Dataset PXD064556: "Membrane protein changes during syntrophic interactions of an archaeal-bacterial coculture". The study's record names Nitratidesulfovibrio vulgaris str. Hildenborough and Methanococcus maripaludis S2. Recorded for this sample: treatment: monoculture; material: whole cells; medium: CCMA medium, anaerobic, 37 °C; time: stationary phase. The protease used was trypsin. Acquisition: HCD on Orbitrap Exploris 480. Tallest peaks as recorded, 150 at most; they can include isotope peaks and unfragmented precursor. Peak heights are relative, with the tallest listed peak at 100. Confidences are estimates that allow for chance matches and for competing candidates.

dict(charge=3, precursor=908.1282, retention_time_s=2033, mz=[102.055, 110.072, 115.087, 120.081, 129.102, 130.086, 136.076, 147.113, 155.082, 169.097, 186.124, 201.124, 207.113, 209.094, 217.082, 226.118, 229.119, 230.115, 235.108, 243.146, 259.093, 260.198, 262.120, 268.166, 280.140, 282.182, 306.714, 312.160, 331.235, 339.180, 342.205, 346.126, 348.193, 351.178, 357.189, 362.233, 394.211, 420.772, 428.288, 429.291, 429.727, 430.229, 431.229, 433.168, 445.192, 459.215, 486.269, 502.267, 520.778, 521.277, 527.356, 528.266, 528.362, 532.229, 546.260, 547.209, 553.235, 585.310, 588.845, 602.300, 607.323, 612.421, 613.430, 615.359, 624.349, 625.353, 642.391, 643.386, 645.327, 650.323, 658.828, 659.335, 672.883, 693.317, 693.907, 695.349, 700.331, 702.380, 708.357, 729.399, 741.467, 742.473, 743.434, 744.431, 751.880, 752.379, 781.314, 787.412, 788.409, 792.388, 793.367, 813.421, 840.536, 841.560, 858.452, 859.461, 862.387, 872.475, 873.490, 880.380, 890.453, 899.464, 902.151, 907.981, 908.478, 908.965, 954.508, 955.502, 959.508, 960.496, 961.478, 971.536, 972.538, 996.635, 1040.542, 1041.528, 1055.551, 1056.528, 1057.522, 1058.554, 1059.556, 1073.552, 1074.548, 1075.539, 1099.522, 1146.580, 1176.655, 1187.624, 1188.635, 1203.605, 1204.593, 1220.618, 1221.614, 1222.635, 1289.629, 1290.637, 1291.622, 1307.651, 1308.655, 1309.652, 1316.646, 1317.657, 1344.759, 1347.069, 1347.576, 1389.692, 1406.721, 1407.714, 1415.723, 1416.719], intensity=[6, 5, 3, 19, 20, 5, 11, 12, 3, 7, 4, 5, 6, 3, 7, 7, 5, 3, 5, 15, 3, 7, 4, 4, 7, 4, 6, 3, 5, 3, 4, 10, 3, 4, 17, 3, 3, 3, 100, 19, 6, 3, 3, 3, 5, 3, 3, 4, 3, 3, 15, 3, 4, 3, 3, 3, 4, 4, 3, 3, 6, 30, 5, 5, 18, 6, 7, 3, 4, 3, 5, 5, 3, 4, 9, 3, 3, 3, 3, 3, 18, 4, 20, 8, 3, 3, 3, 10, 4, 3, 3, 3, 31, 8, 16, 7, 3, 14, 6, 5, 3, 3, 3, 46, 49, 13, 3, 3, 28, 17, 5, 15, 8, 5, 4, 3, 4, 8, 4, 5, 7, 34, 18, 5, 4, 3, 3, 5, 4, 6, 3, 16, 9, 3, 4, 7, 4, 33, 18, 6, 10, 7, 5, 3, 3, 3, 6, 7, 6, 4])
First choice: NKNPGIYALSEEVSFNSETDVPAIK
Confidence: firm
Molecular formula: C120H188N30O42
Precursor error: +4.8 ppm
Bonds covered: 19 of 24
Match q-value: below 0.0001
Protein match: Phosphoribosylamine--glycine ligase (purD, Q6M079)
Taxon: Methanococcus maripaludis
Labelled peaks:
imm. E 102.055
imm. F 120.081
y1-H2O 129.102
y1-NH3 130.086
imm. Y 136.076
y1 147.113
int PG 155.082
int PA 169.097
int LS 201.124
int YA-CO 207.113
int SE 217.082
b2-NH3 226.118
int EV 229.119
int YA 235.108
b2 243.146
int EE 259.093
y2 260.198
int FN 262.120
int PGI 268.166
int PAI 282.182
y3 331.235
b3-H2O 339.180
int SEE 346.126
int IYA 348.193
b3 357.189
b7 2+ 394.211
y4 428.288
y4 M+1 429.291
b8 2+ 429.727
b8 2+ M+1 430.229
int PGIY 431.229
int SEEV 445.192
b9 2+ 486.269
int PGIYA 502.267
b10-H2O 2+ 520.778
b10-NH3 2+ 521.277
y5 527.356
y5 M+1 528.362
y11-NH3 2+ 602.300
b6-NH3 607.323
b6 624.349
b6 M+1 625.353
y6 642.391
y12-H2O 2+ 645.327
b12-NH3 2+ 650.323
b12 2+ 658.828
b12 2+ M+1 659.335
y13-NH3 2+ 695.349
b13 2+ 708.357
y7 743.434
y7 M+1 744.431
b14 2+ 751.880
b14 2+ M+1 752.379
b7 787.412
b7 M+1 788.409
b8 858.452
b8 M+1 859.461
y8 872.475
b9-NH3 954.508
y9 959.508
b9 971.536
b9 M+1 972.538
y10-H2O 1055.551
y10-NH3 1056.528
y10-NH3 M+1 1057.522
y10 1073.552
y10 M+1 1074.548
y11-NH3 1203.605
y11 1220.618
y11 M+1 1221.614
y12-H2O 1289.629
y12-NH3 1290.637
y12 1307.651
y12 M+1 1308.655
y12 M+2 1309.652
b12 1316.646
b12 M+1 1317.657
y13-NH3 1389.692
y13 1406.721
y13 M+1 1407.714
b13 1415.723
b13 M+1 1416.719